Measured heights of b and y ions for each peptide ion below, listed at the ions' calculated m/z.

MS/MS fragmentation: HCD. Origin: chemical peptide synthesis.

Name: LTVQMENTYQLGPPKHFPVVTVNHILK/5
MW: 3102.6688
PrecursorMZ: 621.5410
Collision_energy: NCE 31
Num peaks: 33
147.113 389 y1
187.144 796 y3 2+
215.139 761 b2
260.197 356 y2
314.207 46 b3
373.281 83 y3
373.901 130 y10 3+
412.753 191 y7 2+
442.266 395 b4
462.287 194 y8 2+
510.340 122 y4
560.348 999 y10 2+
573.307 215 b5
576.010 247 y15 3+
595.017 492 y16 3+
624.383 292 y5
632.712 352 y17 3+
662.336 77 b17 3+
675.398 204 y18 3+
729.753 118 y19 3+
763.435 168 y20 3+
814.985 186 y14 2+
816.392 124 b7
824.499 918 y7
844.464 108 y22 3+
863.512 265 y15 2+
892.023 497 y16 2+
917.440 287 b8
919.467 160 b16 2+
923.567 780 y8
948.565 221 y17 2+
1119.688 564 y10
1266.757 67 y11

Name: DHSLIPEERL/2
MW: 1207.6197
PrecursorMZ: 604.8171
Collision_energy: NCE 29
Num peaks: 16
253.093 728 b2
288.203 28 y2
340.125 227 b3
417.246 132 y3
453.209 280 b4
539.270 42 b9 2+
546.288 12 y4
547.304 104 y9 2+
566.293 259 b5
643.341 999 y5
663.346 2 b6
756.425 314 y6
792.389 12 b7
869.509 286 y7
921.431 3 b8
956.541 678 y8

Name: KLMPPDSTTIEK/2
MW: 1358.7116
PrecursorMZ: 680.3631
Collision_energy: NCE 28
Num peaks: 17
147.113 49 y1
242.186 64 b2
276.155 37 y2
373.227 273 b3
445.727 30 y8 2+
470.280 21 b4
494.253 225 y9 2+
559.774 52 y10 2+
678.367 44 y6
682.359 21 b6
890.447 168 y8
971.487 25 b9
987.499 999 y9
1084.571 49 b10
1118.540 280 y10
1213.613 52 b11
1231.624 96 y11

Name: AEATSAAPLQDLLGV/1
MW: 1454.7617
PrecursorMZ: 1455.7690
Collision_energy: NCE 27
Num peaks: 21
201.087 11 b2
272.124 21 b3
373.172 15 b4
460.204 11 b5
516.303 7 y5
531.241 110 b6
602.278 216 b7
644.361 48 y6
699.331 31 b8
812.415 73 b9
854.498 999 y8
925.535 242 y9
940.473 77 b10
996.572 26 y10
1055.500 92 b11
1083.604 17 y11
1168.584 166 b12
1184.652 13 y12
1255.689 12 y13
1281.668 123 b13
1338.690 32 b14

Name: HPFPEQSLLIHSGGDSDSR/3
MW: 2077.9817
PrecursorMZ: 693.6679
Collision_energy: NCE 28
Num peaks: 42
175.119 42 y1
235.119 663 b2
262.151 999 y2
368.674 17 b6 2+
377.178 10 y3
382.187 115 b3
412.190 37 b7 2+
459.189 424 y9 2+
464.210 175 y4
468.732 33 b8 2+
515.731 90 y10 2+
525.274 30 b9 2+
572.273 33 y11 2+
579.237 13 y5
581.816 18 b10 2+
608.283 13 b5
628.815 13 y12 2+
636.258 48 y6
650.346 115 b11 2+
672.331 31 y13 2+
693.280 305 y7
693.862 108 b12 2+
736.360 57 y14 2+
750.883 9 b14 2+
780.312 693 y8
800.882 46 y15 2+
808.397 24 b15 2+
823.373 78 b7
849.408 637 y16 2+
851.913 12 b16 2+
909.426 171 b17 2+
917.371 554 y9
922.942 308 y17 2+
936.457 110 b8
971.469 157 y18 2+
1030.455 178 y10
1049.542 174 b9
1143.539 77 y11
1162.625 206 b10
1256.623 20 y12
1343.655 30 y13
1471.714 9 y14